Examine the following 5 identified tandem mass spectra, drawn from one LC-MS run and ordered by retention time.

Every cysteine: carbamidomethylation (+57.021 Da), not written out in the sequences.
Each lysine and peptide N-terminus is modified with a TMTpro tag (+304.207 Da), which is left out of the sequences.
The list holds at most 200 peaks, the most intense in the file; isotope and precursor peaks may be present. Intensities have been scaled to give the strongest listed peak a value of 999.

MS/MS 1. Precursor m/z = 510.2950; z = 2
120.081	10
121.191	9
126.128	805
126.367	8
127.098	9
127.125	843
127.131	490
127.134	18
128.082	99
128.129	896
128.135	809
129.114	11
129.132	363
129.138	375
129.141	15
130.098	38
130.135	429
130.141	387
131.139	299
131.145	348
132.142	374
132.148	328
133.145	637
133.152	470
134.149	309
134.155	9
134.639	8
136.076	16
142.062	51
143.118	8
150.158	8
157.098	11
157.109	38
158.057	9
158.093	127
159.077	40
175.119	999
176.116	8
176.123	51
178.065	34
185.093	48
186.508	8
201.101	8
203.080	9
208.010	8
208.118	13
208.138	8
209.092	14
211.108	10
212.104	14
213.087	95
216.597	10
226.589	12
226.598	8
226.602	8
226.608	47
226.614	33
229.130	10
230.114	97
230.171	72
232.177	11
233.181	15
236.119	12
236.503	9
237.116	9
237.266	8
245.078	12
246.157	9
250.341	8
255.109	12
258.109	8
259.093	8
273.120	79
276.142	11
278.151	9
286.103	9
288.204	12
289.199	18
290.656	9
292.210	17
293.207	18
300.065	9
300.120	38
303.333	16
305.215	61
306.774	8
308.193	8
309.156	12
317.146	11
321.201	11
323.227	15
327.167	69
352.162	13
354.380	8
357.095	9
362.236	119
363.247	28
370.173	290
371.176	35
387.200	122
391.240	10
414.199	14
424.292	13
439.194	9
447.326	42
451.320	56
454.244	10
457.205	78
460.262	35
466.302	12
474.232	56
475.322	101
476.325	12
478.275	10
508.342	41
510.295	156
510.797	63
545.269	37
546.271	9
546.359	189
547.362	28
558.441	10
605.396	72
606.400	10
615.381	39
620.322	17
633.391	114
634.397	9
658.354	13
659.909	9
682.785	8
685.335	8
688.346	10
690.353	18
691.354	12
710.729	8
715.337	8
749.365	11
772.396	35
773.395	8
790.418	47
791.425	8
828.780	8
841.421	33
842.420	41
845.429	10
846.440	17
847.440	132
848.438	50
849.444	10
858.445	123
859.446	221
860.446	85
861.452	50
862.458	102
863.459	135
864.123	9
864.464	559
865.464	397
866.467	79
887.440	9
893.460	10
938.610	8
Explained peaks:
| m/z | ion |
|---|---|
| 175.119 | y1 +R |
| 387.200 | y3 +PD |
| 474.232 | y4 +S |
| 545.269 | y5 +A |
| 658.354 | y6 +L |
| 362.236 | b1 +G |
| 475.322 | b2 +L |
| 546.359 | b3 +A |
| 633.391 | b4 +S |
| 157.109 | y1-H2O |
| 158.093 | y1-NH3 |
| 273.120 | y2-NH3 |
| 370.173 | y3-NH3 |
| 457.205 | y4-NH3 |
| 615.381 | b4-H2O |
| 447.326 | a2 |
| 605.396 | a4 |
| 510.295 | precursor++ |
| 157.098 | int(SP-CO) |
| 159.077 | int(AS) |
| 185.093 | int(SP) |
| 213.087 | int(PD) |
| 300.120 | int(SPD) |
| 129.114 | immonium R |
| 305.215 | whole tag |
| 126.128 | reporter ion |
| 127.125 | reporter ion |
| 127.131 | reporter ion |
| 127.134 | reporter ion |
| 128.129 | reporter ion |
| 128.135 | reporter ion |
| 129.132 | reporter ion |
| 129.138 | reporter ion |
| 129.141 | reporter ion |
| 130.135 | reporter ion |
| 130.141 | reporter ion |
| 131.139 | reporter ion |
| 131.145 | reporter ion |
| 132.142 | reporter ion |
| 132.148 | reporter ion |
| 133.145 | reporter ion |
| 133.152 | reporter ion |
| 134.149 | reporter ion |
| 134.155 | reporter ion |
| 176.123 | y1 isotope |
| 371.176 | y3-NH3 isotope |
| 476.325 | b2 isotope |
| 510.797 | precursor++ isotope |
| 546.271 | y5 isotope |
| 547.362 | b3 isotope |
| 606.400 | a4 isotope |
| 634.397 | b4 isotope |
Ranked matches:
1. GLASPDR (prob. 0.90)
Precursor mass error: +2.2 ppm
Explained intensity: 76%

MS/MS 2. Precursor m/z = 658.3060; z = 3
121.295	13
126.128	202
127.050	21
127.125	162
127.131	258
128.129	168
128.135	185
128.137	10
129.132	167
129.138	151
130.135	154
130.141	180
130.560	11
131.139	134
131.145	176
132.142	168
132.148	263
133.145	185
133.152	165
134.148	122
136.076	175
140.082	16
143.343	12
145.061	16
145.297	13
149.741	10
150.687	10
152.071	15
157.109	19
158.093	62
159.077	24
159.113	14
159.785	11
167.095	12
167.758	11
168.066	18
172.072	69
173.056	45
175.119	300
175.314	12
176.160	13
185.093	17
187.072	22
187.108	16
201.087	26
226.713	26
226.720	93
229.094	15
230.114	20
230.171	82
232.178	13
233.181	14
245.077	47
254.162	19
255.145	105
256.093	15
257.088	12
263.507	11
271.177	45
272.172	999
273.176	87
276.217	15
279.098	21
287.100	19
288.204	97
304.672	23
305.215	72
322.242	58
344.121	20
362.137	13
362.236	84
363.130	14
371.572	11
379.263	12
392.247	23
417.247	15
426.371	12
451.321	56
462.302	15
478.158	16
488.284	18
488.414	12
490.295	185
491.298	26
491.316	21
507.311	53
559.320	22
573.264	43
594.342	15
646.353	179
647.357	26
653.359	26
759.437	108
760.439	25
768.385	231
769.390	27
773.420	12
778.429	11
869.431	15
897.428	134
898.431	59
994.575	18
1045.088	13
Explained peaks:
| m/z | ion |
|---|---|
| 175.119 | y1 +R |
| 272.172 | y2 +P |
| 573.264 | y5 +ADD |
| 362.236 | b1 +G |
| 490.295 | b2 +Q |
| 653.359 | b3 +Y |
| 768.385 | b4 +D |
| 897.428 | b5 +E |
| 157.109 | y1-H2O |
| 158.093 | y1-NH3 |
| 254.162 | y2-H2O |
| 255.145 | y2-NH3 |
| 462.302 | a2 |
| 869.431 | a5 |
| 159.077 | int(GE-CO) |
| 159.113 | int(SV-CO) |
| 187.072 | int(GE) |
| 187.108 | int(SV) |
| 245.077 | int(DE) |
| 279.098 | int(YD) |
| 136.076 | immonium Y |
| 305.215 | whole tag |
| 126.128 | reporter ion |
| 127.125 | reporter ion |
| 127.131 | reporter ion |
| 128.129 | reporter ion |
| 128.135 | reporter ion |
| 128.137 | reporter ion |
| 129.132 | reporter ion |
| 129.138 | reporter ion |
| 130.135 | reporter ion |
| 130.141 | reporter ion |
| 131.139 | reporter ion |
| 131.145 | reporter ion |
| 132.142 | reporter ion |
| 132.148 | reporter ion |
| 133.145 | reporter ion |
| 133.152 | reporter ion |
| 134.148 | reporter ion |
| 273.176 | y2 isotope |
| 491.298 | b2 isotope |
| 769.390 | b4 isotope |
| 898.431 | b5 isotope |
Ranked matches:
1. GQYDEMGESVADDPR (prob. 0.90)
Precursor mass error: +7.9 ppm
Explained intensity: 77%

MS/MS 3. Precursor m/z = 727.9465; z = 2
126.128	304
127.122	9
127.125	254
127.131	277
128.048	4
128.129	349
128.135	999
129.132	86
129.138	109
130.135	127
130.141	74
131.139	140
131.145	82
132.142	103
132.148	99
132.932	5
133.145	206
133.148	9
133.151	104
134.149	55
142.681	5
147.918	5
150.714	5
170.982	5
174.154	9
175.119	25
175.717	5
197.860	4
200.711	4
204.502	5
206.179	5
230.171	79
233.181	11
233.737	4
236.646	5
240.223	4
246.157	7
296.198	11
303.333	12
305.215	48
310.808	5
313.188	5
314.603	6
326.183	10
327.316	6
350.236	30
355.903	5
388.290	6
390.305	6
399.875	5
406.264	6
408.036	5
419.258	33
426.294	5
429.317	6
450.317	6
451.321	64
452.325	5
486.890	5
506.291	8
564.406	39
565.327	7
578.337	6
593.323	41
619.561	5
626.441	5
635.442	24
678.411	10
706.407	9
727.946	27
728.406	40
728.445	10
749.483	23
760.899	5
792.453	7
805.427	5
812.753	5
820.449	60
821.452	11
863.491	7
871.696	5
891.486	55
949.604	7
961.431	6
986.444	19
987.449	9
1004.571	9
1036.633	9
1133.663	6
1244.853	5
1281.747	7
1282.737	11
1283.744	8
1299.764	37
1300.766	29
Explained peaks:
| m/z | ion |
|---|---|
| 451.321 | y1 +K |
| 564.406 | y2 +L |
| 635.442 | y3 +A |
| 749.483 | y4 +N |
| 949.604 | y6 +SL |
| 1036.633 | y7 +S |
| 419.258 | b1 +N |
| 506.291 | b2 +S |
| 593.323 | b3 +S |
| 706.407 | b4 +L |
| 820.449 | b5 +N |
| 891.486 | b6 +A |
| 1004.571 | b7 +L |
| 565.327 | a3 |
| 678.411 | a4 |
| 792.453 | a5 |
| 863.491 | a6 |
| 727.946 | precursor++ |
| 305.215 | whole tag |
| 126.128 | reporter ion |
| 127.122 | reporter ion |
| 127.125 | reporter ion |
| 127.131 | reporter ion |
| 128.129 | reporter ion |
| 128.135 | reporter ion |
| 129.132 | reporter ion |
| 129.138 | reporter ion |
| 130.135 | reporter ion |
| 130.141 | reporter ion |
| 131.139 | reporter ion |
| 131.145 | reporter ion |
| 132.142 | reporter ion |
| 132.148 | reporter ion |
| 133.145 | reporter ion |
| 133.148 | reporter ion |
| 133.151 | reporter ion |
| 134.149 | reporter ion |
| 452.325 | y1 isotope |
| 728.445 | precursor++ isotope |
| 821.452 | b5 isotope |
Ranked matches:
1. NSSLNALK (prob. 0.99)
Precursor mass error: +2.4 ppm
Explained intensity: 88%

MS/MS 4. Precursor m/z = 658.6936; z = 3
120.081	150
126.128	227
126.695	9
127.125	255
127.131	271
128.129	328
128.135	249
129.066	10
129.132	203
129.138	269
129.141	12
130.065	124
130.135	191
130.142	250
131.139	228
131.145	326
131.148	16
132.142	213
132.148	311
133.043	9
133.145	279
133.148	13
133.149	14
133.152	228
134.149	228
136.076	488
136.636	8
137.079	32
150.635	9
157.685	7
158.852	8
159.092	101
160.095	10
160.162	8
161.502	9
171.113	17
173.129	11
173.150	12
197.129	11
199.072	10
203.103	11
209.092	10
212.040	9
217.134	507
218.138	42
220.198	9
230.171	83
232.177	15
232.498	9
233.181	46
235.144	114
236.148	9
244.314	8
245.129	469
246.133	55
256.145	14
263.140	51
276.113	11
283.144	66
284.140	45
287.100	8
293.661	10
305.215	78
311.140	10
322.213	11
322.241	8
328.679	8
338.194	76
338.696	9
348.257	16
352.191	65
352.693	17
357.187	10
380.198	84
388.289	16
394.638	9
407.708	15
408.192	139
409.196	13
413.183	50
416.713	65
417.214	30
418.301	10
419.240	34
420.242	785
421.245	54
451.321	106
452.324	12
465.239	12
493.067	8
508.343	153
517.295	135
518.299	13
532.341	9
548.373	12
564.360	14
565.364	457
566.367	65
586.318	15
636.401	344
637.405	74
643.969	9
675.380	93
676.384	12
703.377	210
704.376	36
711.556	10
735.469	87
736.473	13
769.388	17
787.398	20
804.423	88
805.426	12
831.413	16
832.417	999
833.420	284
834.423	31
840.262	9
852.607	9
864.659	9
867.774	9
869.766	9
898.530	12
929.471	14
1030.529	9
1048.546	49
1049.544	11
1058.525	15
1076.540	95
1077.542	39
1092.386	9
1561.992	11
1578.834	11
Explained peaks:
| m/z | ion |
|---|---|
| 451.321 | y1 +K |
| 508.343 | y2 +G |
| 565.364 | y3 +G |
| 636.401 | y4 +A |
| 735.469 | y5 +V |
| 898.530 | y6 +Y |
| 420.242 | b1 +D |
| 517.295 | b2 +P |
| 703.377 | b3 +W |
| 832.417 | b4 +E |
| 929.471 | b5 +P |
| 1076.540 | b6 +F |
| 1058.525 | b6-H2O |
| 675.380 | a3 |
| 804.423 | a4 |
| 1048.546 | a6 |
| 129.066 | int(AG) |
| 171.113 | int(VA) |
| 217.134 | int(PF-CO) |
| 235.144 | int(YV-CO) |
| 245.129 | int(PF) |
| 256.145 | int(PW-CO) |
| 263.140 | int(YV) |
| 283.144 | int(FY-CO) |
| 284.140 | int(PW) |
| 311.140 | int(FY) |
| 408.192 | int(PFY) |
| 413.183 | int(PWE) |
| 120.081 | immonium F |
| 136.076 | immonium Y |
| 159.092 | immonium W |
| 305.215 | whole tag |
| 126.128 | reporter ion |
| 127.125 | reporter ion |
| 127.131 | reporter ion |
| 128.129 | reporter ion |
| 128.135 | reporter ion |
| 129.132 | reporter ion |
| 129.138 | reporter ion |
| 129.141 | reporter ion |
| 130.135 | reporter ion |
| 130.142 | reporter ion |
| 131.139 | reporter ion |
| 131.145 | reporter ion |
| 131.148 | reporter ion |
| 132.142 | reporter ion |
| 132.148 | reporter ion |
| 133.145 | reporter ion |
| 133.148 | reporter ion |
| 133.149 | reporter ion |
| 133.152 | reporter ion |
| 134.149 | reporter ion |
| 137.079 | immonium Y isotope |
| 160.095 | immonium W isotope |
| 218.138 | int(PF-CO) isotope |
| 236.148 | int(YV-CO) isotope |
| 246.133 | int(PF) isotope |
| 409.196 | int(PFY) isotope |
| 421.245 | b1 isotope |
| 452.324 | y1 isotope |
| 518.299 | b2 isotope |
| 566.367 | y3 isotope |
| 637.405 | y4 isotope |
| 676.384 | a3 isotope |
| 704.376 | b3 isotope |
| 736.473 | y5 isotope |
| 805.426 | a4 isotope |
| 833.420 | b4 isotope |
| 834.423 | b4 2nd isotope |
| 1049.544 | a6 isotope |
| 1077.542 | b6 isotope |
Ranked matches:
1. DPWEPFYVAGGK (prob. 0.99)
Precursor mass error: +2.3 ppm
Explained intensity: 90%

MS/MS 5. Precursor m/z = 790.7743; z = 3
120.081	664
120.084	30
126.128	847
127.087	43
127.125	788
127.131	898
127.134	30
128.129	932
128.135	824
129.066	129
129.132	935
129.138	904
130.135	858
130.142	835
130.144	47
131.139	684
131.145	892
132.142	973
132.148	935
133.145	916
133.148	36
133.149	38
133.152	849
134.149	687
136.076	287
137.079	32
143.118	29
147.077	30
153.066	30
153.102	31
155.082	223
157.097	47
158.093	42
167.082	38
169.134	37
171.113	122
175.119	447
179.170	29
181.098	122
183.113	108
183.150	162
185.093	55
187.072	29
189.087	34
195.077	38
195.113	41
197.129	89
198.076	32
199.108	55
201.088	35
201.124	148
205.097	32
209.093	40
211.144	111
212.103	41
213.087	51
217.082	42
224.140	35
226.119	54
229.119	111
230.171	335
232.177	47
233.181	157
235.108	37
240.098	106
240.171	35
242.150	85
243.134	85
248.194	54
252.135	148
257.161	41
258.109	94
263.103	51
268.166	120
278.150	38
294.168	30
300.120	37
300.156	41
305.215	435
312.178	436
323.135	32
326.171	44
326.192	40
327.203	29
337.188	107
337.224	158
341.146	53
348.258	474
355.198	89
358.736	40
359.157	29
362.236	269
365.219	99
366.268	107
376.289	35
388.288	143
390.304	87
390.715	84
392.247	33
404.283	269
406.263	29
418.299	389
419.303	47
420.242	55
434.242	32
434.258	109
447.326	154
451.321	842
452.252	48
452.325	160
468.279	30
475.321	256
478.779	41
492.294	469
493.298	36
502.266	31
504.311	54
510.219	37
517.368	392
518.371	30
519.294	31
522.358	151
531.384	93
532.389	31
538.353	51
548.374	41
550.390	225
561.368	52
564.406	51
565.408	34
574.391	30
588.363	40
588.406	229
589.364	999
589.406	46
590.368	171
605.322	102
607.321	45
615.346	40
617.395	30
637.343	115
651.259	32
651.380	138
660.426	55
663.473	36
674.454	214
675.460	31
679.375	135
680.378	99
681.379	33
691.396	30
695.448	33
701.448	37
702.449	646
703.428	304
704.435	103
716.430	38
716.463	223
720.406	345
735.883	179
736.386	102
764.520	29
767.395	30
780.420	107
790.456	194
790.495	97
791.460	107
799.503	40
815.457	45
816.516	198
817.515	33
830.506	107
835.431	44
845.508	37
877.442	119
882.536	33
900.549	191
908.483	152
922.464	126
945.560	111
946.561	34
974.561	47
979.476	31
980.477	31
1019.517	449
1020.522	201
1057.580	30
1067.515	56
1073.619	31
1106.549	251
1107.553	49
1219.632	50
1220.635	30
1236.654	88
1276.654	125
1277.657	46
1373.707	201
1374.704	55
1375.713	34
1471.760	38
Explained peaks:
| m/z | ion |
|---|---|
| 175.119 | y1 +R |
| 492.294 | y4 +AFV |
| 607.321 | y5 +D |
| 720.406 | y6 +L |
| 835.431 | y7 +D |
| 922.464 | y8 +S |
| 1019.517 | y9 +P |
| 1106.549 | y10 +S |
| 1219.632 | y11 +L |
| 1276.654 | y12 +G |
| 1373.707 | y13 +P |
| 735.883 | y14++ +P |
| 362.236 | b1 +G |
| 475.321 | b2 +I |
| 589.364 | b3 +N |
| 702.449 | b4 +L |
| 799.503 | b5 +P |
| 900.549 | b6 +T |
| 158.093 | y1-NH3 |
| 257.161 | y2-NH3 |
| 882.536 | b6-H2O |
| 447.326 | a2 |
| 561.368 | a3 |
| 674.454 | a4 |
| 252.135 | int(PPG) |
| 268.166 | int(PGL) |
| 300.120 | int(PSD) |
| 300.156 | int(LDA) |
| 355.198 | int(PGLS) |
| 365.219 | int(PPGL) |
| 452.252 | int(PPGLS) |
| 120.081 | immonium F |
| 305.215 | whole tag |
| 126.128 | reporter ion |
| 127.125 | reporter ion |
| 127.131 | reporter ion |
| 127.134 | reporter ion |
| 128.129 | reporter ion |
| 128.135 | reporter ion |
| 129.132 | reporter ion |
| 129.138 | reporter ion |
| 130.135 | reporter ion |
| 130.142 | reporter ion |
| 130.144 | reporter ion |
| 131.139 | reporter ion |
| 131.145 | reporter ion |
| 132.142 | reporter ion |
| 132.148 | reporter ion |
| 133.145 | reporter ion |
| 133.148 | reporter ion |
| 133.149 | reporter ion |
| 133.152 | reporter ion |
| 134.149 | reporter ion |
| 493.298 | y4 isotope |
| 590.368 | b3 isotope |
| 675.460 | a4 isotope |
| 736.386 | y14++ isotope |
| 1020.522 | y9 isotope |
| 1107.553 | y10 isotope |
| 1220.635 | y11 isotope |
| 1277.657 | y12 isotope |
| 1374.704 | y13 isotope |
| 1375.713 | y13 2nd isotope |
Ranked matches:
1. GINLPTPPGLSPSDLDAFVR (prob. 0.99)
Precursor mass error: +4.0 ppm
Explained intensity: 64%

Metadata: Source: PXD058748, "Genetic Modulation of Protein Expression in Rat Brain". Organism of origin: Rattus norvegicus. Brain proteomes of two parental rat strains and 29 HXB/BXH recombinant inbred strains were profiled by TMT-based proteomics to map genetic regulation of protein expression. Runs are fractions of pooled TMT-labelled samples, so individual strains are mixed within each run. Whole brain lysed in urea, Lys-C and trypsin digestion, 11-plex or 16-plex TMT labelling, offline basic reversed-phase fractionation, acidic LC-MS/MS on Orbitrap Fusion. Experimental condition: material: whole brain. For digestion, trypsin was used. Fragmentation was carried out by HCD, with Orbitrap Fusion as the instrument.